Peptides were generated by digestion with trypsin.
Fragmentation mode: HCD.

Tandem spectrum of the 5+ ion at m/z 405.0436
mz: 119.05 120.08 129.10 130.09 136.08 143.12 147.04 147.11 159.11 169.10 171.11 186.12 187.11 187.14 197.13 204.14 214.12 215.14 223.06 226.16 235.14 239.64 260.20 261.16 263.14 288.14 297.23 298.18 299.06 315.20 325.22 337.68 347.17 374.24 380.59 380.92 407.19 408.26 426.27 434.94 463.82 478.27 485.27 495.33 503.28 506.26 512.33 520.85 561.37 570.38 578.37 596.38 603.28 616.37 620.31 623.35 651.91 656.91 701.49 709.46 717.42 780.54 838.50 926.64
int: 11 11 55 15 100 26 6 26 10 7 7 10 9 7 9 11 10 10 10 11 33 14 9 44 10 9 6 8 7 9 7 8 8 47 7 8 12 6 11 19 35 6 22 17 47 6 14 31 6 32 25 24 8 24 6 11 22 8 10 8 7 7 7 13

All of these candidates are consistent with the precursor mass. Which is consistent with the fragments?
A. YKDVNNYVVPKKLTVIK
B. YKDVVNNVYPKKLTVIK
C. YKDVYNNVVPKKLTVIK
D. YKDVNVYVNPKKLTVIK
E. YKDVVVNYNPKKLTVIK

Final answer: D, YKDVNVYVNPKKLTVIK. How many b and y ions match? 8 for A, 9 for B, 7 for C, 13 for D and 8 for E.

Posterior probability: 99%
Peak labels: 129.10 y1-H2O; 130.09 y1-NH3; 136.08 Imm-Y; 147.11 y1; 260.20 y2; 380.59 y10+++; 380.92 y10+++ isotope; 407.19 b3; 434.94 y11+++; 463.82 y8++; 478.27 a4; 506.26 b4; 512.33 y9-NH3++; 520.85 y9++; 570.38 y10++; 603.28 b5-NH3; 620.31 b5; 651.91 y11++; 701.49 y6; 926.64 y8